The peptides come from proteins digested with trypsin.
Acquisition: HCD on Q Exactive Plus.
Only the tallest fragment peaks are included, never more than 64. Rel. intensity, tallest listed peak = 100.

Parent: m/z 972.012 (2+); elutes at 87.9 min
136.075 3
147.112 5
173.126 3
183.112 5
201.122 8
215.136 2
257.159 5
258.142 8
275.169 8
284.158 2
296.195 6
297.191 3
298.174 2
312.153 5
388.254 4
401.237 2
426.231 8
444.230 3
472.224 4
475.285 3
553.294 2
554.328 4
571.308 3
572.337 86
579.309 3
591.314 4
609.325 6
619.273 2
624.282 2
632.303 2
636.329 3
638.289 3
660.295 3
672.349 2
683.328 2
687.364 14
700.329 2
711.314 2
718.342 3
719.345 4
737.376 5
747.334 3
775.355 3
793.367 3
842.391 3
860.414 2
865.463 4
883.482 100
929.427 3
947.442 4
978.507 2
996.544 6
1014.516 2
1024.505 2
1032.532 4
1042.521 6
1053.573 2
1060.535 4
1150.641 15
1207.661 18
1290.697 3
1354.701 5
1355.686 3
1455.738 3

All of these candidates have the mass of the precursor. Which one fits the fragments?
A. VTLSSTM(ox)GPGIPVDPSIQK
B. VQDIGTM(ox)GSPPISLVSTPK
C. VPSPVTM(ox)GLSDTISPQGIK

VTLSSTM(ox)GPGIPVDPSIQK, choice A. Matched b and y fragment ions: 16 for A, 1 for B and 2 for C.

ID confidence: 0.99
Ion assignments:
147.112,y_1
173.126,a_2
183.112,b_2-H2O
201.122,b_2
215.136,internal-TL
257.159,y_2-H2O
258.142,y_2-NH3
275.169,y_2
296.195,b_3-H2O
298.174,internal-PSI
312.153,internal-PVD
388.254,y_3
401.237,b_4
426.231,internal-PSIQ
475.285,y_4
554.328,y_5-H2O
571.308,b_6-H2O
572.337,y_5
579.309,internal-PGIPVD
609.325,internal-PVDPSI
672.349,b_7-CH4SO
687.364,y_6
718.342,b_7-H2O
775.355,b_8-H2O
793.367,b_8
883.482,y_8
929.427,b_10-H2O
947.442,b_10
1032.532,a_11
1042.521,b_11-H2O
1060.535,b_11
1150.641,y_11
1207.661,y_12
1290.697,y_13-CH4SO
1354.701,y_13
1455.738,y_14